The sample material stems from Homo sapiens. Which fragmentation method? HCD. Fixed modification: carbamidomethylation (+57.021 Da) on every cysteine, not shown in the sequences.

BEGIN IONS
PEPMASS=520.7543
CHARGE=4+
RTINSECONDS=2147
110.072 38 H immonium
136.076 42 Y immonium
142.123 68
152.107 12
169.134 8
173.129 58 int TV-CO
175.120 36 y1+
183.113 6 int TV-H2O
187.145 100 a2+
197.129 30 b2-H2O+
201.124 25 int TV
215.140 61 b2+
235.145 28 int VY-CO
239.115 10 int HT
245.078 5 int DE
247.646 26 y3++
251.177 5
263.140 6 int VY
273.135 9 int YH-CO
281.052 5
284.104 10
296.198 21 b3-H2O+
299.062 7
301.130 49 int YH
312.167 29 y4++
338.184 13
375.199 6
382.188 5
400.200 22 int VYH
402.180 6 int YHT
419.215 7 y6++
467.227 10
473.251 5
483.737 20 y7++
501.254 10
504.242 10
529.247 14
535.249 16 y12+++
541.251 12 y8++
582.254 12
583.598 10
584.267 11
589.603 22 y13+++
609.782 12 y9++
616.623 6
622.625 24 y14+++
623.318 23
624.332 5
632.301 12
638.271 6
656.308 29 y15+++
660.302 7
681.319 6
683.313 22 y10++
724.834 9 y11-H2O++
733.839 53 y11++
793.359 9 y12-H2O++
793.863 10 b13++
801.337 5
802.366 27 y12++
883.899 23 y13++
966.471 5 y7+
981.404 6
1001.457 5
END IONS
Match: ITVYHTFHDEVDEYRR - confident
Mass error: +3.4 ppm
Cleavages seen: 13 of 15
Source protein: DNA-dependent metalloprotease SPRTN (SPRTN, Q9H040)
Protein positions: 149-164
Organism: Homo sapiens
Precursor neutral mass: 2078.988 Da
Order taken from the database: V11-D12, Y14-R15